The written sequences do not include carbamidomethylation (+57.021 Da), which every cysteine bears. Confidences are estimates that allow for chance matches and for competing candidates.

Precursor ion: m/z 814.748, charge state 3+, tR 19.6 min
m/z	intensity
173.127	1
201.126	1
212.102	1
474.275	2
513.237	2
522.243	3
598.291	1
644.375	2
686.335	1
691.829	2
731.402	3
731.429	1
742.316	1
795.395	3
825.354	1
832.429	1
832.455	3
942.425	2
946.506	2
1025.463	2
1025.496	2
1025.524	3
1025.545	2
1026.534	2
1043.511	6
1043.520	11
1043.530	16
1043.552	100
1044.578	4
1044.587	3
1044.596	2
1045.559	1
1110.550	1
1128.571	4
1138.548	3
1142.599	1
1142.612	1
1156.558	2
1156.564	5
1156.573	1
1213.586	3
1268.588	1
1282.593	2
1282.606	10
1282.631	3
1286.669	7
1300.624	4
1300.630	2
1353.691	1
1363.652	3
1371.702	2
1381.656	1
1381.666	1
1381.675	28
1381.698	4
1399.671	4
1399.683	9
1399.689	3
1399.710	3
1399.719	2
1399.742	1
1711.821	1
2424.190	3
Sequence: TVEGSHALM[Oxidation]TIGSVPNTSGLGLER
Confidence in the match: high
Chemical formula: C102H172N30O37S
Matched intensity: 66%
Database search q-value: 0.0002
Observed mass: 2441.222 Da
Order taken from the database: T1-V2, E3-L8, G19-L20, G21-R24
Fragment matches:
173.127	1	a2
201.126	1	b2
212.102	1	internal PN
474.275	2	y4
513.237	2	b10-H2O++
522.243	3	b10++
598.291	1	b12-H2O++
644.375	2	y6
686.335	1	n/a
691.829	2	n/a
731.402	3	y7
731.429	1	n/a
742.316	1	n/a
795.395	3	b8
825.354	1	n/a
832.429	1	n/a
832.455	3	y8
942.425	2	b9
946.506	2	y9
1025.463	2	b10-H2O
1025.496	2	n/a
1025.524	3	n/a
1025.545	2	y10-H2O
1026.534	2	y10-NH3
1043.511	6	n/a
1043.520	11	n/a
1043.530	16	n/a
1043.552	100	y10
1044.578	4	n/a
1044.587	3	n/a
1044.596	2	n/a
1045.559	1	n/a
1110.550	1	n/a
1128.571	4	a11
1138.548	3	b11-H2O
1142.599	1	n/a
1142.612	1	y11
1156.558	2	n/a
1156.564	5	b11
1156.573	1	n/a
1213.586	3	b12
1268.588	1	n/a
1282.593	2	n/a
1282.606	10	b13-H2O
1282.631	3	n/a
1286.669	7	y13
1300.624	4	b13
1300.630	2	n/a
1353.691	1	n/a
1363.652	3	n/a
1371.702	2	n/a
1381.656	1	n/a
1381.666	1	n/a
1381.675	28	b14-H2O
1381.698	4	n/a
1399.671	4	n/a
1399.683	9	n/a
1399.689	3	b14
1399.710	3	n/a
1399.719	2	n/a
1399.742	1	y14
1711.821	1	b17
2424.190	3	n/a

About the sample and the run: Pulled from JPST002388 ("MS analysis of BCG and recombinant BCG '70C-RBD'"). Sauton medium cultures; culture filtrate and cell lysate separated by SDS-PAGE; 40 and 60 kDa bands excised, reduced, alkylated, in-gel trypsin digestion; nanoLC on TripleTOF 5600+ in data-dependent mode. Digestion protease: trypsin. Spectrometer: TripleTOF 5600.